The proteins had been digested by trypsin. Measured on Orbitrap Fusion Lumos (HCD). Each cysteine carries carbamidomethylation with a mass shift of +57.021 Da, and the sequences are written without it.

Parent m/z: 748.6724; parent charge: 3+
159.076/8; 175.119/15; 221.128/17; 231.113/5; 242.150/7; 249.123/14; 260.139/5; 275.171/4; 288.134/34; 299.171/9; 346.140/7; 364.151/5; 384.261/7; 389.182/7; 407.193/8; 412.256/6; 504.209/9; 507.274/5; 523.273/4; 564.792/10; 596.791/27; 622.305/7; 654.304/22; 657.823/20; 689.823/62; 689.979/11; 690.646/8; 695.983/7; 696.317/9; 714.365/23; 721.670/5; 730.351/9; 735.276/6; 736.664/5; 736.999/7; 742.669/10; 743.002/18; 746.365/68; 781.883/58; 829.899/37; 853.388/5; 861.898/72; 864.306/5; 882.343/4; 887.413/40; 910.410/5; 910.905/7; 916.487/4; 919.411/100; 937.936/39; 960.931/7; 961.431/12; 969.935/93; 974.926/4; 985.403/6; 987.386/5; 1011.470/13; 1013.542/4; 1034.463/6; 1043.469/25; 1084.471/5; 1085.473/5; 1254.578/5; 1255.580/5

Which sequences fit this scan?
GTFTDCALAN(deam)M(ox)TEQIRQDR
Confidence: 0.98

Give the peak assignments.
b2: 159.076
y1: 175.119
int. TF-CO: 221.128
int. TF-H2O: 231.113
int. QI: 242.150
int. TF: 249.123
b3-H2O: 288.134
int. FTD-H2O: 346.140
int. FTD: 364.151
b4-H2O: 389.182
b4: 407.193
b5-H2O: 504.209
y8(2+): 523.273
y9-CH4SO(2+): 564.792
y9(2+): 596.791
y10-CH4SO(2+): 622.305
y10(2+): 654.304
y11-CH4SO(2+): 657.823
y11(2+): 689.823
y17(3+): 695.983
y17(3+) iso1: 696.317
y12-CH4SO(2+): 714.365
b7-H2O: 735.276
p-H2O(3+): 742.669
p-NH3(3+): 743.002
y12(2+): 746.365
y13(2+): 781.883
y14-CH4SO(2+): 829.899
y14-NH3(2+): 853.388
y14(2+): 861.898
y15-CH4SO(2+): 887.413
y15-H2O(2+): 910.410
y15-NH3(2+): 910.905
y15(2+): 919.411
y16-CH4SO(2+): 937.936
y16-H2O(2+): 960.931
y16-NH3(2+): 961.431
y16(2+): 969.935
y17-CH4SO(2+): 1011.470
y17-H2O(2+): 1034.463
y17(2+): 1043.469
y18-NH3(2+): 1085.473